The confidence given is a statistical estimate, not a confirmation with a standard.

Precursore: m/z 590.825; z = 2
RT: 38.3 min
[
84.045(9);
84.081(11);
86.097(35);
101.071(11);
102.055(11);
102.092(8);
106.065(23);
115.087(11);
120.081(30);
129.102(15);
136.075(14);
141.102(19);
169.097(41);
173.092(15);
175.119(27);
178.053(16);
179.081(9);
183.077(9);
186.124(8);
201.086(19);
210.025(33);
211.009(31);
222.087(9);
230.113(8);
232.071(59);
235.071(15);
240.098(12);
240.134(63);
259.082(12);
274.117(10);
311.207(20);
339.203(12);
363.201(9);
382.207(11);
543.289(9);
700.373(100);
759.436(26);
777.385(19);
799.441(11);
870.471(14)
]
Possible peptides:
#1 AAPAAVPSAAQAR (prob. 0.90)
Formula: C50H85N17O16 | Monoisotopic mass: 1179.6360 Da | Backbone bonds with an ion: 5 of 12 | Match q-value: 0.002 | Protein match: non-specific serine/threonine protein kinase (pknA, I7F4E4) | Protein's organism: Mycolicibacterium smegmatis | Precursor neutral mass: 1179.635 Da | Order not shown by the fragments: A1-P3, P7-A12
Interpreted peaks:
y1	175.12
y7	700.37
y8	799.44
y9	870.47
b3	240.13
b5	382.21
a2	115.09
internal SAA	230.11
internal PAAV	339.20
Imm-Q-NH3	84.05
Imm-Q	101.07

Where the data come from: The sample was prepared from Mycolicibacterium smegmatis MC2 155. Sample conditions: strain: MC2155; treatment: anti-FLAG co-immunoprecipitation. The proteins were cleaved with trypsin. Data were collected on Q Exactive.